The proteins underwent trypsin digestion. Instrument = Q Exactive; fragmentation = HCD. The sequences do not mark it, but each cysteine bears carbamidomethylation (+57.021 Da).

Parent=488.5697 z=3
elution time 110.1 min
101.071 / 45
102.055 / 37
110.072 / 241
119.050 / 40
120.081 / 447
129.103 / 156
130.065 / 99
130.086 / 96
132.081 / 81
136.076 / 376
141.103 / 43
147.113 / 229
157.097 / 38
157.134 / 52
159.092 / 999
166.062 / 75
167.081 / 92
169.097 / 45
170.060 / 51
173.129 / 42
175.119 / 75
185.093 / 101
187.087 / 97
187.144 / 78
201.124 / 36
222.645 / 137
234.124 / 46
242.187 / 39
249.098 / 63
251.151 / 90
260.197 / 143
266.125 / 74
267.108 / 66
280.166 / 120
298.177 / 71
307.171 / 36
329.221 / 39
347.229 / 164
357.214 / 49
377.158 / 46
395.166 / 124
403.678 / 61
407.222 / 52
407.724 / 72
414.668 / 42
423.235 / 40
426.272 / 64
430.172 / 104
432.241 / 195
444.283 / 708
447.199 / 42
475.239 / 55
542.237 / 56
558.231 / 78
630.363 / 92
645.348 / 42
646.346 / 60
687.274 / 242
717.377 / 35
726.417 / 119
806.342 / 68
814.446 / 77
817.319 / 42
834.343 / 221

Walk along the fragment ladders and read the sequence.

In neutral form, the 3+ precursor at m/z 488.5697 has a mass of 1462.687 Da.

y series, C-terminal residue first, counted from water plus a proton (19.018):
y1 147.113: +128.095 = K
y2 260.197: +113.084 = L/I
y3 347.229: +87.032 = S
y4 444.283: +97.054 = P
y5 630.363: +186.080 = W
Going from the last y ion to the whole peptide (MH+): 833.33 = a gap, not read here

b ladder, starting at 1.007 for a proton, read from the N-terminus:
b ion 430.172: +429.165 = a gap, not read here
b ion 558.231: +128.059 = Q
b ion 687.274: +129.043 = E
b ion 834.343: +147.069 = F

Partial sequence: <gap 429.165>QEFWPSLK. L stands for leucine or isoleucine, which have the same mass.

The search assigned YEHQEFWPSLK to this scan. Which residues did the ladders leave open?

YEH weighs 429.165, for the gap of 429.165.
Whole peptide: calculated 1462.688 Da, measured 1462.687.

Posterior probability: 0.99
Fragment ions: 101.071: Q immonium, 102.055: E immonium, 110.072: H immonium, 120.081: F immonium, 129.103: y1-H2O, 130.086: y1-NH3, 136.076: Y immonium, 147.113: y1, 157.097: internal-PS-CO, 159.092: W immonium, 167.081: internal-PS-H2O, 173.129: internal-SL-CO, 185.093: internal-PS, 201.124: internal-SL, 222.645: y4 2+, 242.187: y2-H2O, 249.098: internal-EH-H2O, 260.197: y2, 266.125: internal-HQ, 267.108: internal-EH, 280.166: internal-PSL-H2O, 298.177: internal-PSL, 307.171: y5-NH3 2+, 329.221: y3-H2O, 347.229: y3, 377.158: internal-EHQ-H2O, 395.166: internal-EHQ, 426.272: y4-H2O, 430.172: b3, 444.283: y4, 542.237: internal-HQEF, 558.231: b4, 630.363: y5, 687.274: b5, 817.319: b6-NH3, 834.343: b6